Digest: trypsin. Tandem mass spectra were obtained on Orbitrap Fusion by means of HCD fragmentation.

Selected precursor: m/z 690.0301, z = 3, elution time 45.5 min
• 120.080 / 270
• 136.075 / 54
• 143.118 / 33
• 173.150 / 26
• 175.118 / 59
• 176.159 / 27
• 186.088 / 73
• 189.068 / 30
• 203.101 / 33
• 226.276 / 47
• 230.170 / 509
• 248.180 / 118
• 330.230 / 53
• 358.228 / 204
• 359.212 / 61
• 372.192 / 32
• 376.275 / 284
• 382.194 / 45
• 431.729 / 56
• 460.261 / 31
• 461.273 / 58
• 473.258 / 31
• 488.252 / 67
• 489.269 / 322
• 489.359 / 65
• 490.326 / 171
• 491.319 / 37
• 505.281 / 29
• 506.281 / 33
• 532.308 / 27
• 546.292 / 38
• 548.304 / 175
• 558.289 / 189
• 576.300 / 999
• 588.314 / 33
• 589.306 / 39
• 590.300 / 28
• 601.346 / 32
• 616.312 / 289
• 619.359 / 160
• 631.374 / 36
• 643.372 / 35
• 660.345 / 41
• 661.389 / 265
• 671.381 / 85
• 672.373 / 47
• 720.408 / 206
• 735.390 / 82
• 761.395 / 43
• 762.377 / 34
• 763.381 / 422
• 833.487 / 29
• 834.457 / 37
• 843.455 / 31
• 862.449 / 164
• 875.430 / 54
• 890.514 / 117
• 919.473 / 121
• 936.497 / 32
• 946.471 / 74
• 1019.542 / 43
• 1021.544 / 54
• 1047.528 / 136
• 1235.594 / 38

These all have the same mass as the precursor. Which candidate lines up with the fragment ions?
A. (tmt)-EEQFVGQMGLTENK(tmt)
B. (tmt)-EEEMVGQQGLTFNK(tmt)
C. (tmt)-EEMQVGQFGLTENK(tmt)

Option A: (tmt)-EEQFVGQMGLTENK(tmt).

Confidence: confident, 99%
Marked peaks:
imm. F	120.080
intact tag	230.170
b1	359.212
y1	376.275
a2	460.261
b2	488.252
a3	588.314
y3-H2O	601.346
b3	616.312
y3	619.359
y4	720.408
a4	735.390
b4	763.381
y5	833.487
a5	834.457
b5	862.449
y6	890.514
b6	919.473
y7	1021.544
b7	1047.528
b9	1235.594